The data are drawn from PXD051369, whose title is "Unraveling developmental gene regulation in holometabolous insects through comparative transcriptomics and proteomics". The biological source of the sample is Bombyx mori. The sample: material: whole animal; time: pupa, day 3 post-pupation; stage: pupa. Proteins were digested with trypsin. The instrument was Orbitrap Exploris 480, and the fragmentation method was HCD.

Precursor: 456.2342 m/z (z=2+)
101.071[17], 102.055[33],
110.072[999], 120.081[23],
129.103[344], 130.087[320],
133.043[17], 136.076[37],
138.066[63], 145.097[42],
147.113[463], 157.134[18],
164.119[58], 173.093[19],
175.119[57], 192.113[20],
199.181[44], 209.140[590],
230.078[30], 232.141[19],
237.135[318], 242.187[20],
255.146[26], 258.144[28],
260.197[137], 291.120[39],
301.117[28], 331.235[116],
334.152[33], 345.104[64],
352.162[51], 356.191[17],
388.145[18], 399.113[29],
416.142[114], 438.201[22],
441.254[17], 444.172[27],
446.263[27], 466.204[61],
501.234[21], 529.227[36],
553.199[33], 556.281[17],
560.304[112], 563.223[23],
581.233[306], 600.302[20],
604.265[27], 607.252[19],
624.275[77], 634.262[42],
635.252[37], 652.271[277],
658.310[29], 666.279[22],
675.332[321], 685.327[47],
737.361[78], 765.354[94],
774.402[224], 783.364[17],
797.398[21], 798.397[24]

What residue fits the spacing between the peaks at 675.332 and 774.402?
They sit 99.070 apart, and that matches valine (V) (residue mass 99.068).

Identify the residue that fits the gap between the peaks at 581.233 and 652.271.
Measured gap 71.038 versus residue mass 71.037: a match to alanine (A).

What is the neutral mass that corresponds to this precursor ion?
910.454 Da, calculated as (m/z − 1.00728) × 2.

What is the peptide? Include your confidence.
HVN(+0.98)NDALK
Match confidence: 0.99

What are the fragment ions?
110.072 [imm H]; 129.103 [y1-H2O]; 130.087 [y1-NH3]; 147.113 [y1]; 209.140 [a2]; 230.078 [internal N(+0.98)N]; 237.135 [b2]; 242.187 [y2-H2O]; 260.197 [y2]; 291.120 [b5(2+)]; 301.117 [internal NDA]; 331.235 [y3]; 334.152 [b3-H2O]; 345.104 [internal N(+0.98)ND]; 352.162 [b3]; 416.142 [internal N(+0.98)NDA]; 444.172 [internal VN(+0.98)ND]; 446.263 [y4]; 466.204 [b4]; 560.304 [y5]; 563.223 [b5-H2O]; 581.233 [b5]; 624.275 [a6]; 634.262 [b6-H2O]; 652.271 [b6]; 658.310 [y6-NH3]; 675.332 [y6]; 737.361 [a7]; 765.354 [b7]; 774.402 [y7]

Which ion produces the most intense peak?
Ion: imm H. m/z: 110.072. Corresponds to the immonium ion of histidine.